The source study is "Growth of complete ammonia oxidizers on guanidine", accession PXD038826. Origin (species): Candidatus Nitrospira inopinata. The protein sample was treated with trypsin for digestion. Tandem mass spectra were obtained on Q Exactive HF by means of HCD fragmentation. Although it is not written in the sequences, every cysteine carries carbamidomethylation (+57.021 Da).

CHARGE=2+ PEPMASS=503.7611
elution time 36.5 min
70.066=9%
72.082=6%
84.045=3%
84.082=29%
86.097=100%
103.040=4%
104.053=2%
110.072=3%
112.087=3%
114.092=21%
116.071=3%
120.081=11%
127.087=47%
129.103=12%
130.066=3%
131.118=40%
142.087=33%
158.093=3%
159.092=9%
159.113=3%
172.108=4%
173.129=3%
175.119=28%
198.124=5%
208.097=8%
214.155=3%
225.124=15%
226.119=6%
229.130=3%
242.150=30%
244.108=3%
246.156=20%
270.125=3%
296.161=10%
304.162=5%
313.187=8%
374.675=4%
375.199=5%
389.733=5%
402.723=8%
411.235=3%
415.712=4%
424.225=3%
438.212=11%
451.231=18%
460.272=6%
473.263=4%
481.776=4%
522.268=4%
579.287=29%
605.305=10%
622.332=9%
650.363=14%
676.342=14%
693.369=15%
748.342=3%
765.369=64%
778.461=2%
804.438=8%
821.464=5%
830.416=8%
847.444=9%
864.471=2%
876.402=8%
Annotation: L/I immonium 86.10, y6 765.37, b2 242.15, y5 579.29, y1 175.12, y2 246.16, b2-17 225.12, F immonium 120.08, y7-18^2+ 438.21, W immonium 159.09, y7-17 876.40, y3 375.20, y4 522.27, y6-17^2+ 374.68, y1-17 158.09, a2 214.16, y6-17 748.34, E-18 immonium 84.05, internal WG 244.11, y2-17 229.13, R-17 immonium 112.09
Peptide call: LQWGFEAR
Assignment confidence: 99%
Competing matches: n/a
Modifications: none | Formula: C47H67N13O12 | Theoretical neutral mass: 1005.5032 Da | Matched intensity: 46% | Backbone bonds with an ion: 6 of 7 | Source protein: DUF1207 domain-containing protein (NITINOP_0657, A0A0S4KQQ6) | Protein's organism: Candidatus Nitrospira | Residues whose order the peaks leave open: L1-Q2